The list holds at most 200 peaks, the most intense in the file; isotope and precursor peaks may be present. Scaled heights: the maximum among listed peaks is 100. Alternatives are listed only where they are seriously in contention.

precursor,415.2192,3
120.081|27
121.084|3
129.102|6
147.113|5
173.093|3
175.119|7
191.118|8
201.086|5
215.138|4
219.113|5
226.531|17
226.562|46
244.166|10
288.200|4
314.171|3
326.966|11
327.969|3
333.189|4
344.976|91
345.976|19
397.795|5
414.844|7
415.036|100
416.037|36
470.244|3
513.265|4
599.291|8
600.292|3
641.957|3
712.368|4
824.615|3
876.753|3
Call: AFAELLEHGTR [99%]
Theoretical neutral mass: 1242.6357 Da | Precursor mass error: +0.1 ppm | Bonds covered: 6 of 10 | Stretches of unproven order: A1-F2, A3-L5, G9-T10
What each peak is:
* 120.08 = imm(F)
* 121.08 = imm(F) iso1
* 175.12 = y1
* 191.12 = a2
* 219.11 = b2
* 314.17 = int. AEL
* 333.19 = y3
* 470.24 = y4
* 513.27 = y9^2+
* 599.29 = y5
* 600.29 = y5 iso1
* 712.37 = y6

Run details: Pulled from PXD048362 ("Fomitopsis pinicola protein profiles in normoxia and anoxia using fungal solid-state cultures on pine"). Source organism: Fomitopsis pinicola. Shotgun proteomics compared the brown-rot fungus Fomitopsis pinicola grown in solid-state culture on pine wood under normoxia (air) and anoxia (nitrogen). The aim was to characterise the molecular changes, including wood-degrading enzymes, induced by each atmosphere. Digestion protease: trypsin. Instrument: Orbitrap Exploris 480.